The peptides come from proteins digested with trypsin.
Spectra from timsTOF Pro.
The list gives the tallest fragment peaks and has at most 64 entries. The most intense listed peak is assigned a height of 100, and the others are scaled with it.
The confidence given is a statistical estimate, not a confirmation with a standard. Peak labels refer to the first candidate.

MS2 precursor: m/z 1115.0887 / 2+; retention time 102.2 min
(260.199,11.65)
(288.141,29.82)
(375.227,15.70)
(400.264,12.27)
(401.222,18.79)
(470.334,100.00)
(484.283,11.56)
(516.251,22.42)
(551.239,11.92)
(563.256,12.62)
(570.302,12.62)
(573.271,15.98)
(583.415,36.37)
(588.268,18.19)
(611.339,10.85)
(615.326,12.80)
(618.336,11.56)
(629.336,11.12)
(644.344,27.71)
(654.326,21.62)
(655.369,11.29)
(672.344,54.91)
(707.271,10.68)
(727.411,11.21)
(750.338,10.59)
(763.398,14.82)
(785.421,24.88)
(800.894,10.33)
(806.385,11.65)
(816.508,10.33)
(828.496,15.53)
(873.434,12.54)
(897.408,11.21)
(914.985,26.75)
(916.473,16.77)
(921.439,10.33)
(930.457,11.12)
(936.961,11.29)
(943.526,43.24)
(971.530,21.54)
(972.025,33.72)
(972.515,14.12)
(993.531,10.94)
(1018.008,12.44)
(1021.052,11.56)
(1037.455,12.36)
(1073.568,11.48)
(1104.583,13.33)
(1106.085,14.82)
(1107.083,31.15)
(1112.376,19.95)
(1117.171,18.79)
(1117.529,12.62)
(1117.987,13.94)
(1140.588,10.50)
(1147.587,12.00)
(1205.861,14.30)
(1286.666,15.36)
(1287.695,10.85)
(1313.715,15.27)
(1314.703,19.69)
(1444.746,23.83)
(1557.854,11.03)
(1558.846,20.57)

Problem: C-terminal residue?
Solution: The residue is lysine (K).

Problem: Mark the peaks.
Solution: 260.199 (y(2)), 470.334 (y(4)), 583.415 (y(5)), 828.496 (y(7)), 943.526 (y(8)), 1313.715 (y(11)), 1444.746 (y(12)), 1557.854 (y(13)), 914.985 (y(16)(2+)), 971.530 (y(17)(2+)), 1021.052 (y(18)(2+)), 288.141 (b(3)), 401.222 (b(4)), 516.251 (b(5)), 573.271 (b(6)), 672.344 (b(7)), 785.421 (b(8)), 916.473 (b(9)), 1286.666 (b(12)), 654.326 (b(7)-18), 1140.588 (b(11)-18), 644.344 (a(7)), 1106.085 (precursor-18(2+)), 972.025 (y(17)(2+) iso1), 1558.846 (y(13) iso1)

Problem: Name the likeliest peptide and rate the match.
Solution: MGVLDGVLMELQDC[Propionamide]ALPLLK (prob. 99%)

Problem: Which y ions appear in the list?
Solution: y2, y4, y5, y7, y8, y11, y12, y13, y16, y17 and y18.

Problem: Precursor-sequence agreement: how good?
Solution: With a calculated m/z of 1115.0882, the error comes to +0.4 ppm.

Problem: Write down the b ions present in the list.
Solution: b3, b4, b5, b6, b7, b8, b9 and b12.

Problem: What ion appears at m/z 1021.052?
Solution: The ion y(18)(2+) accounts for m/z 1021.052: the last 18 residues (VLDGVLMELQDCALPLLK), charge 2+.